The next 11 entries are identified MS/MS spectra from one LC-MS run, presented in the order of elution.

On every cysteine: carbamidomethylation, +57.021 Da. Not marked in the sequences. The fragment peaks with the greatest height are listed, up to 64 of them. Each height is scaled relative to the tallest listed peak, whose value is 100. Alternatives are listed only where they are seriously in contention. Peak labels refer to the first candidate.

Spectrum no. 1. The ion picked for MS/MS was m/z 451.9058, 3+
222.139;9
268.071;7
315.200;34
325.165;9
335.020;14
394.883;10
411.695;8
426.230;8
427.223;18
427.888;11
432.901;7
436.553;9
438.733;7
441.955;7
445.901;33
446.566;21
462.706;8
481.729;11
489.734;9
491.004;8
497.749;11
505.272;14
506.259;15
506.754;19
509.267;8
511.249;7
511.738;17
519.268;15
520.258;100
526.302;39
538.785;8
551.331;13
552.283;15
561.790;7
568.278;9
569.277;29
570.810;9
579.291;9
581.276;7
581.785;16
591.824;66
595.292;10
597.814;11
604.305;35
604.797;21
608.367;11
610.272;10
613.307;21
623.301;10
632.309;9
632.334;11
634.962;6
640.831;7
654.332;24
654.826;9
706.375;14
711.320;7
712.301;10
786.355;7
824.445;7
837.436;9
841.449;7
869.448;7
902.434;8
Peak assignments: y3 +PAK = 315.200; y5 +VH = 551.331; y9(2+) = 526.302; y10(2+) +M = 591.824; y10(3+) = 394.883; y11(3+) +N = 432.901; b9(2+) = 520.258; b11(2+) +PA = 604.305; y6-NH3(2+) = 325.165; b7-NH3 = 786.355; b9-H2O(2+) = 511.249; b9-NH3(2+) = 511.738; b11-H2O(2+) = 595.292; p-H2O(3+) = 445.901
Candidates, best first:
1. GNMTKRDVHPAK: firm, 99%
Backbone bonds with an ion: 6 of 11

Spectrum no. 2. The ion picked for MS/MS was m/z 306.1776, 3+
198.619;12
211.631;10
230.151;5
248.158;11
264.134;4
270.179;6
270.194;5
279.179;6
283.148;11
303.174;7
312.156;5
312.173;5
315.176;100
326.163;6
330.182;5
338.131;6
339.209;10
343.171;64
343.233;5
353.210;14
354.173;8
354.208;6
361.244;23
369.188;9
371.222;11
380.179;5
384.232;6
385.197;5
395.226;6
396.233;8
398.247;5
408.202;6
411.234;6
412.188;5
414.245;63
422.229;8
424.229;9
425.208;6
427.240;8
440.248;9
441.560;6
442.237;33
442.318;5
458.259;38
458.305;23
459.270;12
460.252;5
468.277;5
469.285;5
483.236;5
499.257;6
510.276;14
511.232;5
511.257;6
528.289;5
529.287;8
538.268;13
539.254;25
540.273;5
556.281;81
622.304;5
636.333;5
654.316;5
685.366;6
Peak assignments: y2 +TK = 248.158; y3 +I = 361.244; b3 +GRE = 343.171; b4 +V = 442.237; b5 +N = 556.281; y2-H2O = 230.151; y3-H2O = 343.233; y4-NH3 = 458.259; b4-H2O = 424.229; b4-NH3 = 425.208; b5-H2O = 538.268; b5-NH3 = 539.254; a3 = 315.176; a4 = 414.245; a5 = 528.289; int REVN = 499.257
Candidates, best first:
1. GREVNITK: good, 95%
Backbone bonds with an ion: 4 of 7

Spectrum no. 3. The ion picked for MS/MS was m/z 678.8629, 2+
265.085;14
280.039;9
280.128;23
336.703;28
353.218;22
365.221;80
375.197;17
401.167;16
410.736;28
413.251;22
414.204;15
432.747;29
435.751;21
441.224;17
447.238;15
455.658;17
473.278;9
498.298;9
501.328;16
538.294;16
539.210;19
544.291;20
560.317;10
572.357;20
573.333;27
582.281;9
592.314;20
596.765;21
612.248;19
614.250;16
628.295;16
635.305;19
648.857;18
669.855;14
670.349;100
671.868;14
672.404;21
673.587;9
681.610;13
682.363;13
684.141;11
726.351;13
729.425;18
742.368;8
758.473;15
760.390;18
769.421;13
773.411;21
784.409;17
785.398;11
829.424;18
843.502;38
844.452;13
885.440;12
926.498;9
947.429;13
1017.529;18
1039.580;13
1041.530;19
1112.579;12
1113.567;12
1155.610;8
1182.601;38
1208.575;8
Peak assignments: y5 = 573.333; y6 +R = 729.425; y6(2+) = 365.221; y7 +D = 844.452; b4 = 414.204; b6 +VD = 628.295; b7 +R = 784.409; b11 = 1182.601; y4-H2O = 498.298; y8-NH3 = 926.498; y9-NH3 = 1041.530; y10-NH3 = 1112.579; p-H2O(2+) = 669.855; p-NH3(2+) = 670.349; int ADVD = 401.167
Candidates, best first:
1. VQADVDRGLLDR: good, 90%
Backbone bonds with an ion: 5 of 11

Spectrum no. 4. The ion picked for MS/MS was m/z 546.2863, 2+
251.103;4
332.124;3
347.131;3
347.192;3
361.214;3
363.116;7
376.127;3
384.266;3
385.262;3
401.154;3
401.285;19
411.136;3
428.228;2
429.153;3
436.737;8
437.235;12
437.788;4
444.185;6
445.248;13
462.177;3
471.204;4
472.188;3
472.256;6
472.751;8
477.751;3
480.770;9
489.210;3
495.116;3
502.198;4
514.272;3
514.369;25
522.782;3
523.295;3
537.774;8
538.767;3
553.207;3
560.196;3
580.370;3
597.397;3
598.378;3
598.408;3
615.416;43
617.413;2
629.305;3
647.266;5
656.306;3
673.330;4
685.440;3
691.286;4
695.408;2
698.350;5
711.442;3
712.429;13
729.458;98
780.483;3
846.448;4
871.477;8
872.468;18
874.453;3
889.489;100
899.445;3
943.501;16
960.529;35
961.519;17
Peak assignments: y3 +LLR = 401.285; y4 +L = 514.369; y5 +T = 615.416; y6 +N = 729.458; y7 +C = 889.489; y7(2+) = 445.248; y8 +A = 960.529; y8(2+) = 480.770; b3 +MAC = 363.116; b6 +NTL = 691.286; y6-H2O = 711.442; y6-NH3 = 712.429; y7-H2O = 871.477; y7-NH3 = 872.468; y7-NH3(2+) = 436.737; y8-NH3 = 943.501; y8-NH3(2+) = 472.256; b5-H2O = 560.196; b8-H2O = 899.445; p-NH3(2+) = 537.774; int CNT = 376.127; int CNTL = 489.210
Candidates, best first:
1. MACNTLLLR: firm, 99%
Backbone bonds with an ion: 6 of 8

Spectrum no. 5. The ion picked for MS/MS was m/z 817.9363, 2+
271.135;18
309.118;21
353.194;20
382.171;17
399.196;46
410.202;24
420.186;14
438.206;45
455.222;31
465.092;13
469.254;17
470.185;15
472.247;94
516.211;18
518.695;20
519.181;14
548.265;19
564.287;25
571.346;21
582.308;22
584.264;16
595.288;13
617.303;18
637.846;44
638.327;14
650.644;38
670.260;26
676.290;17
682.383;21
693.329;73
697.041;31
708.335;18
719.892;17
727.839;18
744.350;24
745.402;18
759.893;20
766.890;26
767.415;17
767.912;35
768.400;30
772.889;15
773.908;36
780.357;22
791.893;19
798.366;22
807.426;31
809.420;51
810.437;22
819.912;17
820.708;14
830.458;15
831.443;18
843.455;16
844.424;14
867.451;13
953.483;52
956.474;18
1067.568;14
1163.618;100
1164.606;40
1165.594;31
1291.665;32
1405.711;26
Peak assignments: y4 = 564.287; y5 +E = 693.329; y7 +FL = 953.483; y9 +PL = 1163.618; y9(2+) = 582.308; y10 +Q = 1291.665; y11 +N = 1405.711; y12(2+) +K = 767.415; b4 = 472.247; b6 +PL = 682.383; y5-NH3 = 676.290; b4-NH3 = 455.222; p-NH3(2+) = 809.420
Candidates, best first:
1. TKNQPLFLEQNFR: firm, 99%
Backbone bonds with an ion: 7 of 12

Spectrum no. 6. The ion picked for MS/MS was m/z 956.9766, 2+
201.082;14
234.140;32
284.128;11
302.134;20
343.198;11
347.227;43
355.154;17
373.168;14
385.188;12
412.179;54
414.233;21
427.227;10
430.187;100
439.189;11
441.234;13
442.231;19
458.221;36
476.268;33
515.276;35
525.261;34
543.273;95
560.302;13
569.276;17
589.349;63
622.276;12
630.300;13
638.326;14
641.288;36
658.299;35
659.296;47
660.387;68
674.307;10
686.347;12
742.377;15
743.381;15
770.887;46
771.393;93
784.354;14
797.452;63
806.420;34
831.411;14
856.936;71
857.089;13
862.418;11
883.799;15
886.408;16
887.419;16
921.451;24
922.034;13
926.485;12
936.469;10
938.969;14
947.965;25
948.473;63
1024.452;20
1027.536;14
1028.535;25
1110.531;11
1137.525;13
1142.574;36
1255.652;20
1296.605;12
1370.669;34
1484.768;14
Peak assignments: y2 +SK = 234.140; y3 +L = 347.227; y4 +E = 476.268; y5 +L = 589.349; y6 +A = 660.387; y7 +H = 797.452; y8 +E = 926.485; y9 +T = 1027.536; y10 +D = 1142.574; y11 +L = 1255.652; y12 +D = 1370.669; y13(2+) +I = 742.377; y14(2+) +G = 770.887; y15(2+) +A = 806.420; y16(2+) +T = 856.936; y17(2+) +E = 921.451; b2 +AE = 201.082; b3 +T = 302.134; b4 +A = 373.168; b5 +G = 430.187; b6 +I = 543.273; b7 +D = 658.299; b8 +L = 771.393; b9 +D = 886.408; b4-H2O = 355.154; b5-H2O = 412.179; b6-H2O = 525.261; b16-H2O(2+) = 831.411; a6 = 515.276; a7 = 630.300; p-H2O(2+) = 947.965; p-NH3(2+) = 948.473; int TAGI = 343.198; int TEHA = 439.189; b9 13C = 887.419
Candidates, best first:
1. AETAGIDLDTEHALELSK: firm, 99%
Backbone bonds with an ion: 16 of 17

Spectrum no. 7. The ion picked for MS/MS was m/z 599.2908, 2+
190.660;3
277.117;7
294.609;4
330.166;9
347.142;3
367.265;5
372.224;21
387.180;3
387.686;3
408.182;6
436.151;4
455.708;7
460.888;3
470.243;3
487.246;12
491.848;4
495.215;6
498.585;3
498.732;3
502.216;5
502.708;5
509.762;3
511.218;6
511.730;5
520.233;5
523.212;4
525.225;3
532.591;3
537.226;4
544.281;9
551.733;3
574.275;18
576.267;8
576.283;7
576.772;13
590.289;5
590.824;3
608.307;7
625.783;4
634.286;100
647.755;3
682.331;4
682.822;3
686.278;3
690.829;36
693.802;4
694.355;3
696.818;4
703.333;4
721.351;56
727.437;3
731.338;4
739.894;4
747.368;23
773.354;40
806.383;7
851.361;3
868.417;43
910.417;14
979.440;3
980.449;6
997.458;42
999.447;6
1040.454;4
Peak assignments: y3 +PQK = 372.224; y4 +D = 487.246; y5 +S = 574.275; y6 +F = 721.351; y7 +F = 868.417; y8 +E = 997.458; b3 +SLE = 330.166; y6-H2O = 703.333; y8-H2O = 979.440; y8-NH3 = 980.449; p-H2O(2+) = 590.289; int EFFS = 511.218
Candidates, best first:
1. SLEFFSDPQK: firm, 99%
Backbone bonds with an ion: 6 of 9

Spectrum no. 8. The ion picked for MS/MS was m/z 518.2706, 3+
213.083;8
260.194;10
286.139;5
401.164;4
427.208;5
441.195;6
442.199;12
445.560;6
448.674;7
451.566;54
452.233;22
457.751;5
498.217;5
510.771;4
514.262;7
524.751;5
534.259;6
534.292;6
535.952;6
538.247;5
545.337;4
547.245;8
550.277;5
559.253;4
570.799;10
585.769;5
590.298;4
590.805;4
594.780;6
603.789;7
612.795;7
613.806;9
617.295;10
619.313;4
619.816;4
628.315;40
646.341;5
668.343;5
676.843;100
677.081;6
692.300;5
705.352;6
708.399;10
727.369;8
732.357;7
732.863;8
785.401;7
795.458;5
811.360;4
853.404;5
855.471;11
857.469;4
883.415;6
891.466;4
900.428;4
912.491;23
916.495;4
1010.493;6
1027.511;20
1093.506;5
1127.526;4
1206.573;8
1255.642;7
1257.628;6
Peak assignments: y2 +LK = 260.194; y4 +RE = 545.337; y5 +Y = 708.399; y6 +F = 855.471; y7 +G = 912.491; y8 +D = 1027.511; y8(2+) = 514.262; y9(2+) +L = 570.799; y10 +D = 1255.642; y10(2+) = 628.315; y11(2+) +P = 676.843; y11(3+) = 451.566; y12(2+) +T = 727.369; y8-NH3 = 1010.493; y10-H2O(2+) = 619.313; int LDG = 286.139; int DLDG = 401.164; int PDLD = 441.195; int PDLDG = 498.217; y10-H2O(2+) 13C = 619.816
Candidates, best first:
1. VTPDLDGFYRELK: firm, 99%
Backbone bonds with an ion: 10 of 12

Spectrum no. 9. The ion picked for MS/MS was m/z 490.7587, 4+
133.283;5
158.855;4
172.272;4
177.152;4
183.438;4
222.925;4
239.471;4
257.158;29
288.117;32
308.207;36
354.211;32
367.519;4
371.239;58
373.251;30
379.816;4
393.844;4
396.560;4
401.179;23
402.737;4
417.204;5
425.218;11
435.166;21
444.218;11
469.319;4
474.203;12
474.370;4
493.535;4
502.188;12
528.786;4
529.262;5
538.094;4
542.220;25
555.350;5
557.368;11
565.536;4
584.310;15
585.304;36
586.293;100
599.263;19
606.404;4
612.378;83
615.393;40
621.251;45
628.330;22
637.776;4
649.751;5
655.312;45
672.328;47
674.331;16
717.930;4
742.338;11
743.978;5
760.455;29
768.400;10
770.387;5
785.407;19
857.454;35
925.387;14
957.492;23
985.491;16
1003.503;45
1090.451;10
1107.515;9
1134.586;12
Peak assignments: y3 +PVR = 371.239; y5 +AL = 555.350; y6 +G = 612.378; y9 +DEF = 1003.503; b3 +RED = 401.179; b5 +AI = 585.304; b6 +S = 672.328; b7 +L = 785.407; b9 +AT = 957.492; y2-NH3 = 257.158; y3-NH3 = 354.211; y9-H2O = 985.491; b6-NH3 = 655.312; b7-NH3 = 768.400; int ATD = 288.117
Candidates, best first:
1. REDAISLATDEFGALPVR: good, 90%
Backbone bonds with an ion: 8 of 17

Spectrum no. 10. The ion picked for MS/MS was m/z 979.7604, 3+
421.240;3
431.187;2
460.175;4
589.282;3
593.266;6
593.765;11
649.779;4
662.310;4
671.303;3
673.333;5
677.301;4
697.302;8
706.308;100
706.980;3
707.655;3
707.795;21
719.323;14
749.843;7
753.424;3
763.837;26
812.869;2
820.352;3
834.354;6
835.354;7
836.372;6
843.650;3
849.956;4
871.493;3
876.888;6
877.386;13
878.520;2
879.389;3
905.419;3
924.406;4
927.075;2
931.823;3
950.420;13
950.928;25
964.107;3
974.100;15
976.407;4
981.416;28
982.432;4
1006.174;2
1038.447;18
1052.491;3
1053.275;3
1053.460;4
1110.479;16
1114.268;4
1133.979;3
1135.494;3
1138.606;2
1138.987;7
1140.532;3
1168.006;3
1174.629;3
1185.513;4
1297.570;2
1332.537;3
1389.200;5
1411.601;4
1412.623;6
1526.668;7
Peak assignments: y6 = 662.310; y7 +G = 719.323; y8 +D = 834.354; y9 +F = 981.416; y10 +G = 1038.447; y11 +F = 1185.513; y11(2+) = 593.266; y13 +PE = 1411.601; y13(2+) = 706.308; y15(2+) +DL = 820.352; y25(3+) = 927.075; b4 = 460.175; b12(2+) = 649.779; b14 +DL = 1526.668; b14(2+) = 763.837; b16(2+) +PE = 876.888; b17(2+) +F = 950.420; b25(2+) = 1332.537; y13-H2O(2+) = 697.302; p-NH3(3+) = 974.100; int PEFG = 431.187; b17(2+) 13C = 950.928
Candidates, best first:
1. TGWDLVGHTSEDDLPEFGFDGGDSEVR: good, 90%
Backbone bonds with an ion: 11 of 26

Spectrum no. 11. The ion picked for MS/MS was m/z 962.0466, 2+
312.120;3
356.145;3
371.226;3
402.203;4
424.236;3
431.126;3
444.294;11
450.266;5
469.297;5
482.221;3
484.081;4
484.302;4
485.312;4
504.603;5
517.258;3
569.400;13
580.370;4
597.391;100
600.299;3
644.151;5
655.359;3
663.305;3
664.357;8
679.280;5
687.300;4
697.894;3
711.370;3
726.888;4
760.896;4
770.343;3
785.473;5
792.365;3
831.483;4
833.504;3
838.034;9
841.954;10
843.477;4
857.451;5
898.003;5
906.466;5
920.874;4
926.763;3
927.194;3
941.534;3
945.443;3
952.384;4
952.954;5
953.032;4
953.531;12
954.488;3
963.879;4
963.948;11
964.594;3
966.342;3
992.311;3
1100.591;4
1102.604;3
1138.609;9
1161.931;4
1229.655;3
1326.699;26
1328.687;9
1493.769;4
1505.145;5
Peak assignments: y4 = 444.294; y7 +EVL = 785.473; y9 +EW = 1100.591; y10 +E = 1229.655; y11 +P = 1326.699; y15(2+) = 898.003; b3 +KLE = 371.226; b5 +IL = 597.391; b9 = 1138.609; b5-NH3 = 580.370; a5 = 569.400; p-H2O(2+) = 953.032; p-NH3(2+) = 953.531; int PEE = 356.145; int LEIL = 469.297
Candidates, best first:
1. KLEILPEEWEVLGIVR: good, 90%
Backbone bonds with an ion: 7 of 15

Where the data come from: Taxonomy: Mycobacterium phage Bxb1. Sample details: material: purified phage particles; extract: SDS lysate, S-trap tryptic digest. Proteolysis: trypsin. Measured on timsTOF Pro 2.